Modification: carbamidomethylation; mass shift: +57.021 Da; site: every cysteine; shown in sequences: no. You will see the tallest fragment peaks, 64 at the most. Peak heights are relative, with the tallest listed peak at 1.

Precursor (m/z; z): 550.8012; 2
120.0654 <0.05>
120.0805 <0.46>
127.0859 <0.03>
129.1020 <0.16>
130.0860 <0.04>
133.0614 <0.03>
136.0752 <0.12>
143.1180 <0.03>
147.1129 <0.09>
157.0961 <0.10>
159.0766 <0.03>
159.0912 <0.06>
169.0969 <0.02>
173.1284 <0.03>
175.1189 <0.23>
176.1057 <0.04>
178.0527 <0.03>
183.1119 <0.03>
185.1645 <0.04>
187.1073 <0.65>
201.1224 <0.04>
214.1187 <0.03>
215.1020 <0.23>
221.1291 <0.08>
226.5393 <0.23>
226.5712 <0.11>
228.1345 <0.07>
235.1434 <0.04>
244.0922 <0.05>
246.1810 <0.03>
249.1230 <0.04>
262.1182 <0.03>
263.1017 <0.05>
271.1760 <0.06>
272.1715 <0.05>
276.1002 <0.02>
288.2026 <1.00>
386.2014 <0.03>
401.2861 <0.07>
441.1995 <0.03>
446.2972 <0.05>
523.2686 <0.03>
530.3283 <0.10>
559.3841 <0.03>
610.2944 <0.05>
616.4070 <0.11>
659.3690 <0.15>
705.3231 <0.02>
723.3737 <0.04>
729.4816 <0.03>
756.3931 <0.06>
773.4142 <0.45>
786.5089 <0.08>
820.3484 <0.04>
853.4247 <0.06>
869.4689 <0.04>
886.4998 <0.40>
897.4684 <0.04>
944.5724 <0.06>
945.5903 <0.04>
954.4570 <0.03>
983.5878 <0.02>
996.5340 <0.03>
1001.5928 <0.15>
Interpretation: DVLNEEIIR
Estimated confidence: very strong, 99%
Modified residues: none
Monoisotopic mass: 1099.5873 Da
Explained intensity: 53%
Bond coverage: 7 of 8
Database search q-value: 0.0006
Taxon: Fervidobacterium changbaicum
Measured neutral mass: 1099.588 Da
Marked peaks: 175.12: y1, 187.11: a2, 215.10: b2, 228.13: int(LN), 244.09: int(NE), 271.18: y2-17, 288.20: y2, 401.29: y3, 530.33: y4, 659.37: y5, 756.39: y6-17, 773.41: y6, 869.47: y7-17, 886.50: y7
Another precursor seems to contribute: VGGTGLGLSIVK [z=2] - 147.11: y1, 157.10: b2, 214.12: b3, 246.18: y2, 446.30: y4, 559.38: y5, 729.48: y7, 786.51: y8, 944.57: y10, 1001.59: y11

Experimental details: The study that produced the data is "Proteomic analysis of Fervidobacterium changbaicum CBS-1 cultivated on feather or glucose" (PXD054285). Sample organism: Fervidobacterium changbaicum. Sample details: strain: CBS-1; genome: CP026721. The proteins underwent trypsin digestion. The data come from Orbitrap Exploris 480.